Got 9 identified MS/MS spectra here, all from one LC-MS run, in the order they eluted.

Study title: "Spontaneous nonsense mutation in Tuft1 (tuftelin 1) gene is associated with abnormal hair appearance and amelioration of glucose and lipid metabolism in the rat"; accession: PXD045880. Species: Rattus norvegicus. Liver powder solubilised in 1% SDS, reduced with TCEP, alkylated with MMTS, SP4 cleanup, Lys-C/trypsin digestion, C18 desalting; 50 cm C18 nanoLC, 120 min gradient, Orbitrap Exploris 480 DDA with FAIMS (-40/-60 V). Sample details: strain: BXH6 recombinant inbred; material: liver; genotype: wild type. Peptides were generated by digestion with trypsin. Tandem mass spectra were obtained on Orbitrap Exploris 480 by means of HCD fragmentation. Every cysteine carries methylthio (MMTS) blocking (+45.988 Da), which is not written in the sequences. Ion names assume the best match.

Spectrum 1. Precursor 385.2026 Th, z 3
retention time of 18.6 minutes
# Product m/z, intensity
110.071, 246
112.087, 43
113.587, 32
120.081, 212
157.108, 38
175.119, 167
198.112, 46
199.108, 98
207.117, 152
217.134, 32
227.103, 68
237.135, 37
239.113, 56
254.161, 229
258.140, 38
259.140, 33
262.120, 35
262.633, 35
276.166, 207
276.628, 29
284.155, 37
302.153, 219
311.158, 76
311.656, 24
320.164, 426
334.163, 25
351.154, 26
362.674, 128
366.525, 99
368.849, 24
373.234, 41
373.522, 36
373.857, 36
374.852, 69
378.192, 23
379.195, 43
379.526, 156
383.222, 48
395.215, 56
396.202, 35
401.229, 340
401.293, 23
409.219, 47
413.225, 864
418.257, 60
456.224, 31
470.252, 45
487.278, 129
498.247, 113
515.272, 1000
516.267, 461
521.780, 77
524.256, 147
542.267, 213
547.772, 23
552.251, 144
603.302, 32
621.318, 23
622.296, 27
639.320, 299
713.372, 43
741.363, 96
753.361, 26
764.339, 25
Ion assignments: 175.12 is y1 +R, 276.17 is y2 +T, 413.23 is y3 +H, 207.12 is y3 2+, 542.27 is y4 +E, 639.32 is y5 +P, 320.16 is y5 2+, 753.36 is y6 +N, 254.16 is b2 +RP, 401.23 is b3 +F, 515.27 is b4 +N, 258.14 is b4 2+, 741.36 is b6 +PE, 157.11 is y1-H2O, 259.14 is y2-NH3, 395.22 is y3-H2O, 396.20 is y3-NH3, 198.11 is y3-H2O 2+, 524.26 is y4-H2O, 262.63 is y4-H2O 2+, 622.30 is y5-NH3, 311.16 is y5-H2O 2+, 237.14 is b2-NH3, 383.22 is b3-H2O, 498.25 is b4-NH3, 362.67 is b6-NH3 2+, 373.23 is a3, 487.28 is a4, 713.37 is a6, 379.20 is p-H2O 3+, 379.53 is p-NH3 3+, 199.11 is PE-CO internal, 227.10 is PE internal, 239.11 is HT internal, 262.12 is FN internal, 456.22 is PFNP internal, 110.07 is H immonium, 112.09 is R-NH3 immonium, 120.08 is F immonium
Assignment: RPFNPEHTR
Assignment confidence: 99%
Alternative assignments: none in contention
Theoretical neutral mass: 1152.5788 Da
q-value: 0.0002
Order taken from the database: R1-P2

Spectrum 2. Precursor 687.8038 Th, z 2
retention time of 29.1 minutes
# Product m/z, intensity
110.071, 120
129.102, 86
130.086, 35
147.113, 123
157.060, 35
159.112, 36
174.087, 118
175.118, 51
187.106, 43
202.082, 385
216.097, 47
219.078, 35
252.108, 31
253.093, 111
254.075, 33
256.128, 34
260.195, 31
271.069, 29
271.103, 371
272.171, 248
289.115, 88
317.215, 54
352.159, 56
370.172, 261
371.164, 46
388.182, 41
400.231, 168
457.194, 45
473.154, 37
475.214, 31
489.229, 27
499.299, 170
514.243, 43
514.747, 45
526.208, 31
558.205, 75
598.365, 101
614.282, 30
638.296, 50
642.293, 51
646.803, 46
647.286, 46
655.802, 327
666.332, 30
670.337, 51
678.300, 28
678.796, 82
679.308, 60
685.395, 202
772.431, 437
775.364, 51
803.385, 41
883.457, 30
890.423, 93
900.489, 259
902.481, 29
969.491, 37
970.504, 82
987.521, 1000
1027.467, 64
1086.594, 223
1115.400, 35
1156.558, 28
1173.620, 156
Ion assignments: 147.11 is y1 +K, 260.20 is y2 +L, 317.22 is y3 +G, 666.33 is y6 +CSL, 803.39 is y7 +H, 890.42 is y8 +S, 1027.47 is y9 +H, 514.24 is y9 2+, 614.28 is y11 2+ +AE, 219.08 is b2 +M(ox)A, 473.15 is b8 2+, 1115.40 is b10 +LG, 558.21 is b10 2+, 129.10 is y1-H2O, 130.09 is y1-NH3, 655.80 is p-CH4SO 2+, 678.80 is p-H2O 2+, 110.07 is H immonium, 514.75 is y9 2+ iso1
Assignment: M(ox)AEHSHCSLGLK
Assignment confidence: 90%
Alternative assignments: none in contention
Theoretical neutral mass: 1373.5890 Da
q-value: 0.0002
Order taken from the database: C7-S8
Likely interfering peptide: NSSVSQSSVVQPR (2+, m/z 687.86): 175.12 is y1, 202.08 is b2, 272.17 is y2, 289.12 is b3, 388.18 is b4, 400.23 is y3, 475.21 is b5, 499.30 is y4, 598.37 is y5, 685.40 is y6, 772.43 is y7, 900.49 is y8, 987.52 is y9, 1086.59 is y10, 1173.62 is y11

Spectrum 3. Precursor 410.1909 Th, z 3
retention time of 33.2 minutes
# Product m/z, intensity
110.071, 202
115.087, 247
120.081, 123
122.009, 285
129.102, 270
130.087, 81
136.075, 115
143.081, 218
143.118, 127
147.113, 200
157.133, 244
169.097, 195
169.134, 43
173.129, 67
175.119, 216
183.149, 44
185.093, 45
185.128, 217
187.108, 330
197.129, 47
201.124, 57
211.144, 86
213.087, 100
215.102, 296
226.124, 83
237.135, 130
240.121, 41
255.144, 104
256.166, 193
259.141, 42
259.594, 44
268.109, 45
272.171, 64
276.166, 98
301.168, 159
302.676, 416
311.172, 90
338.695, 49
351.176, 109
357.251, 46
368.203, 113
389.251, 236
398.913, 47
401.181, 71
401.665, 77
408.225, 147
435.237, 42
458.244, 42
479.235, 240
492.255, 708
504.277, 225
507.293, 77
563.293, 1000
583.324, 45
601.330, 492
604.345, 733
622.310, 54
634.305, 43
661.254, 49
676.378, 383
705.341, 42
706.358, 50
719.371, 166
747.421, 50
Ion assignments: 175.12 is y1 +R, 276.17 is y2 +T, 389.25 is y3 +I, 504.28 is y4 +D, 601.33 is y5 +P, 301.17 is y5 2+, 237.14 is b2 +VH, 351.18 is b3 +N, 479.24 is b4 +Q, 240.12 is b4 2+, 259.14 is y2-NH3, 583.32 is y5-H2O, 110.07 is H immonium
Assignment: VHNQCPDITR
Assignment confidence: 99%
Alternative assignments: none in contention
Theoretical neutral mass: 1227.5489 Da
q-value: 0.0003
Order taken from the database: V1-H2
Likely interfering peptide: AALAGYPR (2+, m/z 409.73): 143.08 is b2, 256.17 is b3, 272.17 is y2, 435.24 is y3, 492.26 is y4, 563.29 is y5, 676.38 is y6

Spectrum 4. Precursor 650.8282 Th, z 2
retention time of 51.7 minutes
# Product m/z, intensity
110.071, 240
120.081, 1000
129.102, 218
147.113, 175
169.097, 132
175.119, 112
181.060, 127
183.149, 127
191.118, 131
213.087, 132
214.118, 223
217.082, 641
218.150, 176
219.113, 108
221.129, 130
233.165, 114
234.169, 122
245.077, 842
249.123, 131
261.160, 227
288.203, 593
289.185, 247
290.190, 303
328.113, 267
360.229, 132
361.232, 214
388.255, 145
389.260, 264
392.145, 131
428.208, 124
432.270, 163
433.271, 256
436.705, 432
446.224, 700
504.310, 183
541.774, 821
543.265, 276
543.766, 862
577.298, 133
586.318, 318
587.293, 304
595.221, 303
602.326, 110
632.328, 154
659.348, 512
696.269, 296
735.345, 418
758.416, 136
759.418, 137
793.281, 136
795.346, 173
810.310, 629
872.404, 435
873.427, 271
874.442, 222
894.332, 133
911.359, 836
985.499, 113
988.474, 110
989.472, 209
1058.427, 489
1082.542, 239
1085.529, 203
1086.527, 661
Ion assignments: 175.12 is y1 +R, 288.20 is y2 +L, 735.35 is y6, 872.40 is y7 +H, 436.71 is y7 2+, 1082.54 is y9 +PL, 541.77 is y9 2+, 577.30 is y10 2+ +A, 219.11 is b2 +FA, 191.12 is a2, 110.07 is H immonium, 120.08 is F immonium
Assignment: FAPLHSMNDLR
Assignment confidence: 99%
Alternative assignments: none in contention
Theoretical neutral mass: 1299.6394 Da
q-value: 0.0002
Order taken from the database: P3-L4, S6-D9
Likely interfering peptide: DEFTNTCPSDK (2+, m/z 651.76): 147.11 is y1, 245.08 is b2, 392.15 is b3, 446.22 is y4, 595.22 is y5, 696.27 is y6, 810.31 is y7, 911.36 is y8, 1058.43 is y9

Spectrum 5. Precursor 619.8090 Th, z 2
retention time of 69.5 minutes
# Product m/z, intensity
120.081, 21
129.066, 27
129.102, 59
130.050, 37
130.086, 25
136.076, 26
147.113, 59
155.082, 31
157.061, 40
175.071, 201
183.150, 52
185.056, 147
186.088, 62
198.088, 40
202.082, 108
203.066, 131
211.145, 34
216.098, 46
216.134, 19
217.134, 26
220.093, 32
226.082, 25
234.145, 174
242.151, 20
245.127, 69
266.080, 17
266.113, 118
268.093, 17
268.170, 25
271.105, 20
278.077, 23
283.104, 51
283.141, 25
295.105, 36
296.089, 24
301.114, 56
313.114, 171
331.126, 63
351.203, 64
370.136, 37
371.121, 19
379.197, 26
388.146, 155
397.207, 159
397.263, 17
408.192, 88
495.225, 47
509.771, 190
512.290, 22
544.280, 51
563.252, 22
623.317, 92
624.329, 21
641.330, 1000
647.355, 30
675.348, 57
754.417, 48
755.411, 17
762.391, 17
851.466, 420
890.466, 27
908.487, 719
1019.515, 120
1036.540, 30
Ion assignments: 147.11 is y1 +K, 234.15 is y2 +S, 397.21 is y3 +Y, 544.28 is y4 +F, 641.33 is y5 +P, 754.42 is y6 +L, 851.47 is y7 +P, 908.49 is y8 +G, 1036.54 is y9 +Q, 203.07 is b2 +DS, 331.13 is b3 +Q, 388.15 is b4 +G, 129.10 is y1-H2O, 130.09 is y1-NH3, 216.13 is y2-H2O, 379.20 is y3-H2O, 623.32 is y5-H2O, 890.47 is y8-H2O, 1019.52 is y9-NH3, 509.77 is y9-H2O 2+, 185.06 is b2-H2O, 313.11 is b3-H2O, 370.14 is b4-H2O, 371.12 is b4-NH3, 175.07 is a2, 155.08 is GP internal, 183.15 is PL-CO internal, 186.09 is QG internal, 198.09 is SQ-H2O internal, 211.15 is PL internal, 216.10 is SQ internal, 217.13 is PF-CO internal, 245.13 is PF internal, 283.14 is QGP internal, 408.19 is PFY internal, 495.23 is PFYS internal, 120.08 is F immonium, 136.08 is Y immonium
Assignment: DSQGPLPFYSK
Assignment confidence: 99%
Alternative assignments: none in contention
Theoretical neutral mass: 1237.5979 Da
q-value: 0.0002
Order taken from the database: D1-S2

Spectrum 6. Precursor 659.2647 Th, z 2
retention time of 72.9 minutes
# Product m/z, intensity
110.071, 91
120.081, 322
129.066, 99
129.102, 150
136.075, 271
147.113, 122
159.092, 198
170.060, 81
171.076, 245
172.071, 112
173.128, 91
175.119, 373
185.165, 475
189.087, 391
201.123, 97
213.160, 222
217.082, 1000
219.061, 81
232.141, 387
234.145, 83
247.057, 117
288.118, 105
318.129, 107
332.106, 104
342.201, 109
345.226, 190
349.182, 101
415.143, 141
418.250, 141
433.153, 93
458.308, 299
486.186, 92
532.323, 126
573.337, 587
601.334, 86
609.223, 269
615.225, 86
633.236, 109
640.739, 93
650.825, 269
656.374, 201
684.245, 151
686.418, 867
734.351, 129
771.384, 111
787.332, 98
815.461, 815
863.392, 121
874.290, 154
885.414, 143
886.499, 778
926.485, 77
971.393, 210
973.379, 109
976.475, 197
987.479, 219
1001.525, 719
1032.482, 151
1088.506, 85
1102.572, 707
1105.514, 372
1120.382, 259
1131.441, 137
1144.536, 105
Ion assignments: 147.11 is y1 +K, 234.15 is y2 +S, 973.38 is y8, 1131.44 is y10 +GT, 129.10 is y1-H2O, 120.08 is F immonium, 159.09 is W immonium
Assignment: WGTVCDDNFSK
Assignment confidence: 90%
Alternative assignments: none in contention
Theoretical neutral mass: 1316.5166 Da
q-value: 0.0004
Order taken from the database: G2-T3, V4-F9
Likely interfering peptide: TDTDAELDLIGR (2+, m/z 659.83): 175.12 is y1, 217.08 is b2, 232.14 is y2, 318.13 is b3, 345.23 is y3, 433.15 is b4, 458.31 is y4, 573.34 is y5, 633.24 is b6, 686.42 is y6, 815.46 is y7, 886.50 is y8, 1001.53 is y9, 1102.57 is y10, 1144.54 is b11

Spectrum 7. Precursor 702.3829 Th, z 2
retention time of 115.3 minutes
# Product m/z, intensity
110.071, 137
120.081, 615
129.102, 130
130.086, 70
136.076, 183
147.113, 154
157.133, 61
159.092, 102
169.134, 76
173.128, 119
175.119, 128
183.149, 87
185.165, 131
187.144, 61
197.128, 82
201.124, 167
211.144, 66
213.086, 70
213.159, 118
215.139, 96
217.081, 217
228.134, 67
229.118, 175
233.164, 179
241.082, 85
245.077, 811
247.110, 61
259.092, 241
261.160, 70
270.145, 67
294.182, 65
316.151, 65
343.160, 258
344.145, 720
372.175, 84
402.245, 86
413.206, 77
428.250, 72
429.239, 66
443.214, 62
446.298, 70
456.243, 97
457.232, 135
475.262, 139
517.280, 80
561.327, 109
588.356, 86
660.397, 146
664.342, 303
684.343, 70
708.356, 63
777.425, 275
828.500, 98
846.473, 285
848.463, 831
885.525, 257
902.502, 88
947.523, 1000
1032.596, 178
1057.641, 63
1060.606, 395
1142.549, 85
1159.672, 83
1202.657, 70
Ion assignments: 147.11 is y1 +K, 446.30 is y4 +SIV, 561.33 is y5 +D, 660.40 is y6 +V, 846.47 is y7 +W, 947.52 is y8 +T, 1060.61 is y9 +I, 1159.67 is y10 +V, 245.08 is b2 +DE, 344.15 is b3 +V, 457.23 is b4 +I, 129.10 is y1-H2O, 130.09 is y1-NH3, 217.08 is a2, 316.15 is a3, 159.09 is W immonium
Assignment: DEVITWVDSIVK
Assignment confidence: 90%
Alternative assignments: none in contention
Theoretical neutral mass: 1402.7344 Da
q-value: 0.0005
Order taken from the database: D1-E2, S9-V11

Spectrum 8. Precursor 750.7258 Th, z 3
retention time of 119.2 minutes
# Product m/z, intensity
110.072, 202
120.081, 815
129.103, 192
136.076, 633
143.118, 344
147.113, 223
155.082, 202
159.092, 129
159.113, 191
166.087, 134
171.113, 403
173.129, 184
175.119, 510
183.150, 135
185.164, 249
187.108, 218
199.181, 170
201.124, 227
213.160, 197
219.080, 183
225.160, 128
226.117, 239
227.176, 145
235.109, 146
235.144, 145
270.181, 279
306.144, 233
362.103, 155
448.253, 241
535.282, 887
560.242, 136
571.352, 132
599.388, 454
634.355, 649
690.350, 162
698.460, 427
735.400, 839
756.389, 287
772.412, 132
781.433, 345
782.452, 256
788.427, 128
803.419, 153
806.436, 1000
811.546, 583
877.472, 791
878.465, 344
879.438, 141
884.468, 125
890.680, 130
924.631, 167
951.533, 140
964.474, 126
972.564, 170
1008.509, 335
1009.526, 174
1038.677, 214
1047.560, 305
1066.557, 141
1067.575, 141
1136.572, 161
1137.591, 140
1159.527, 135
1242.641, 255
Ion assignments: 175.12 is y1 +R, 448.25 is y4 +SSV, 535.28 is y5 +S, 634.36 is y6 +V, 735.40 is y7 +T, 806.44 is y8 +A, 877.47 is y9 +A, 1008.51 is y10 +M, 1136.57 is y11 +Q, 171.11 is b2 +GL, 270.18 is b3 +V, 571.35 is b6 +STL, 884.47 is b9 +QNA, 1242.64 is b12 +TEQ, 788.43 is y8-H2O, 143.12 is a2
Assignment: GLVSTLQNATEQMAATVSSSVR
Assignment confidence: 90%
Alternative assignments: none in contention
Theoretical neutral mass: 2249.1322 Da
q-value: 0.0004
Order taken from the database: G1-L2, S4-L6, Q7-A9, T10-E11, S19-V21

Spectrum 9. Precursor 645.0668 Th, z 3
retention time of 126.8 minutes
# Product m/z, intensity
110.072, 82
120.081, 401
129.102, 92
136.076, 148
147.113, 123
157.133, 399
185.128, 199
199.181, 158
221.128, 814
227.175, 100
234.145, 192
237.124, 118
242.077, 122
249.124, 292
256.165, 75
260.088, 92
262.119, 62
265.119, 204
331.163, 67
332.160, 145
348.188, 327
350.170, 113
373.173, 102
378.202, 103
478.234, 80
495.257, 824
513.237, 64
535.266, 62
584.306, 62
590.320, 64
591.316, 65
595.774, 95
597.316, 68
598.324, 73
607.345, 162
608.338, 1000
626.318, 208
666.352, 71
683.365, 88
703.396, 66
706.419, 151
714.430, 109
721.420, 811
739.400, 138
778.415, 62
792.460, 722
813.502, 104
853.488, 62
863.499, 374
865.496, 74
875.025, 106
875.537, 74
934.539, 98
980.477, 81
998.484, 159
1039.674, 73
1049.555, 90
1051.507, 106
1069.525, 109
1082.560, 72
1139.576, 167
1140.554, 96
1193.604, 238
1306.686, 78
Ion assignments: 147.11 is y1 +K, 714.43 is y6, 813.50 is y7 +V, 1039.67 is y9 +LL, 875.03 is y15 2+, 185.13 is b2 +AI, 256.17 is b3 +A, 129.10 is y1-H2O, 157.13 is a2, 110.07 is H immonium, 120.08 is F immonium
Assignment: AIAFQHLLLLVGLHLFK
Assignment confidence: 90%
Alternative assignments: none in contention
Theoretical neutral mass: 1932.1713 Da
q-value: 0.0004
Order taken from the database: A1-I2, F4-L8, G12-F16